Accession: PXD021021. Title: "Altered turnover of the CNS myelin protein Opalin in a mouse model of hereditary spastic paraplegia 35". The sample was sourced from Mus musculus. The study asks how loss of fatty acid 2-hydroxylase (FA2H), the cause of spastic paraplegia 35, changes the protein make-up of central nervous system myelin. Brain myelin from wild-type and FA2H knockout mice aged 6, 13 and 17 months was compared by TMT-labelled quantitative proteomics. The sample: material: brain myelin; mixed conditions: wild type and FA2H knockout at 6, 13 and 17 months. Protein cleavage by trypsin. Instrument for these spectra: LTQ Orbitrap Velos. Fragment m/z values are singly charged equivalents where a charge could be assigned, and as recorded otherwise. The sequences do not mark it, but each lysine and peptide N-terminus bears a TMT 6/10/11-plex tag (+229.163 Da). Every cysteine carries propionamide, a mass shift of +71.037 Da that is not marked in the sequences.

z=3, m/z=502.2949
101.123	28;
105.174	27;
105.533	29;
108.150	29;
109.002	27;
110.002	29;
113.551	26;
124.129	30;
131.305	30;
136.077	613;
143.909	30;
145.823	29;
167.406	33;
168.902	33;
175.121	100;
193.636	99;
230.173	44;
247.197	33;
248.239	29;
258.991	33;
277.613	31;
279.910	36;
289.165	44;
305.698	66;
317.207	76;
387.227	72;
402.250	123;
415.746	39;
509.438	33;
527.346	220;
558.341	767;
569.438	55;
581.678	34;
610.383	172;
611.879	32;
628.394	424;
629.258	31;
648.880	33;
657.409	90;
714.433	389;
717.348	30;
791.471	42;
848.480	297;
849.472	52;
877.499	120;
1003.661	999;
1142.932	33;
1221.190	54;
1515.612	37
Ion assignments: y1 +R at 175.121; y2 +N at 289.165; y3 +L at 402.250; y5 +GV at 558.341; y6 +V at 657.409; y7 +G at 714.433; y8 +Y at 877.499; b1 +S at 317.207; b3 +PL at 527.346; b4 +T at 628.394; b6 +YG at 848.480; b4-H2O at 610.383; imm Y at 136.077; intact tag at 230.173
Potential peptides: {"SPLTYGVGVLNR": "confident"}
PTMs: only the fixed ones | Chemical formula: C65[13C]4H114N17[15N]O19 | Calculated monoisotopic mass: 1503.8612 Da | Error: +1.1 ppm | Matched intensity: 60% | Backbone bonds with an ion: 9 of 11 | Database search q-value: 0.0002